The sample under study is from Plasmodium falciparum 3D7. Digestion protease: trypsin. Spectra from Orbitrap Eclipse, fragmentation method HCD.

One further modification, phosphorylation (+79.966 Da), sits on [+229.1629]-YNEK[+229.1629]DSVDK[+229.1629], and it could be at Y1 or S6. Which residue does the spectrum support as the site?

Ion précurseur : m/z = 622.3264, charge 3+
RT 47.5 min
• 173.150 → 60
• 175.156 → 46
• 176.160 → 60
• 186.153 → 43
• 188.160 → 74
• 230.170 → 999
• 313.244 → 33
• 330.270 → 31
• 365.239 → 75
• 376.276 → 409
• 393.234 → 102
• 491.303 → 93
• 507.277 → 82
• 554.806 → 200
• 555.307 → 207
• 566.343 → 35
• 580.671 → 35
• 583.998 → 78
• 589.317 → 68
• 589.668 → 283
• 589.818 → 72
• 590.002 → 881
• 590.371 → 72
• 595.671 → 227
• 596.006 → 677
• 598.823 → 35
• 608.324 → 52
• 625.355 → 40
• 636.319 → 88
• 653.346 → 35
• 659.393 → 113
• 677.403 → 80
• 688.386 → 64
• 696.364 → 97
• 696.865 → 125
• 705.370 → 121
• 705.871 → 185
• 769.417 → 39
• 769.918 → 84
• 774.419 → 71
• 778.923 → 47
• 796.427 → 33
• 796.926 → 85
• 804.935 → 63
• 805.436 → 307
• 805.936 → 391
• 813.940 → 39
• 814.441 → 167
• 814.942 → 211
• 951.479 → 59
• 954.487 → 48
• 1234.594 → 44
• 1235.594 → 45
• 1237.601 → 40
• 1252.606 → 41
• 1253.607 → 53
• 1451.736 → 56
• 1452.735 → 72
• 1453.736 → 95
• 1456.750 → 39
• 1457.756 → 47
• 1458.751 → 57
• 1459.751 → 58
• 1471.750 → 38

The modification resides on S6; written in full, [+229.1629]-YNEK[+229.1629]DS[+79.9663]VDK[+229.1629]. Fits S6, not Y1: b1 at 393.234, b5(2+) at 554.806 and b3 at 636.319.

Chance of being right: 99%
Peak labels: 230.17 -> cleaved tag, 376.28 -> y1, 589.67 -> precursor-H3PO4(3+), 555.31 -> b5(2+)+i, 554.81 -> b5(2+), 696.87 -> b8-H3PO4(2+)+i, 659.39 -> y4-H3PO4, 393.23 -> b1, 696.36 -> b8-H3PO4(2+), 491.30 -> y2, 636.32 -> b3, 507.28 -> b2, 365.24 -> a1, 590.37 -> y3, 589.82 -> b6-H3PO4(2+)+i, 774.42 -> y5-H3PO4, 589.32 -> b6-H3PO4(2+), 608.32 -> a3, 566.34 -> y6-H3PO4(2+)